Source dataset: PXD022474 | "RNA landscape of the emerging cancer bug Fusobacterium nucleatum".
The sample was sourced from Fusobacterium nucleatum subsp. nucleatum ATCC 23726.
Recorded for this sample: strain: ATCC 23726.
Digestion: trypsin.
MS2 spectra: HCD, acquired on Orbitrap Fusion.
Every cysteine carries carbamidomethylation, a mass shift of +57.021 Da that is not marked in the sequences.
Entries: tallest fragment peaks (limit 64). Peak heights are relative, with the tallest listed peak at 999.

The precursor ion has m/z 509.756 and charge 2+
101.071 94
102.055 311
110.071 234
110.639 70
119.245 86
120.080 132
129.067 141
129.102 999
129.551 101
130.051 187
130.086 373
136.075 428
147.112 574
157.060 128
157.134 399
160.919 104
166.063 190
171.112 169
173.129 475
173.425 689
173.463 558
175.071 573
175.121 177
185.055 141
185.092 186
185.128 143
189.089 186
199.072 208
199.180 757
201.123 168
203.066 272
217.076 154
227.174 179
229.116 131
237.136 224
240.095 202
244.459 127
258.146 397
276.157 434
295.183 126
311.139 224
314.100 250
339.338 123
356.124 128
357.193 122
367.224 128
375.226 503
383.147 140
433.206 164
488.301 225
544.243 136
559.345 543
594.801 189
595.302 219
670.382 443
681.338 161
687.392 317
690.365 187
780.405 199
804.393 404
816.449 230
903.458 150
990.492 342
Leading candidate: DSEQALVEK (confidence 0.99)
Mods: none | Molecular formula: C42H71N11O18 | Theoretical neutral mass: 1017.4979 Da | Intensity explained: 40% | Backbone bonds with an ion: 7 of 8 | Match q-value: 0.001 | From protein: Leucine--tRNA ligase (leuS, Q8RIQ3) | Location: 816-824 | Precursor neutral mass: 1017.497 Da | Residues the ladder does not order: D1-S2
Matched peaks:
immonium Q 101.071
immonium E 102.055
y1-H2O 129.102
y1-NH3 130.086
y1 147.112
a2 175.071
b2-H2O 185.055
b2 203.066
y2-H2O 258.146
y2 276.157
b3-H2O 314.100
y3 375.226
y4 488.301
y5 559.345
y6-NH3 670.382
y6 687.392
y7 816.449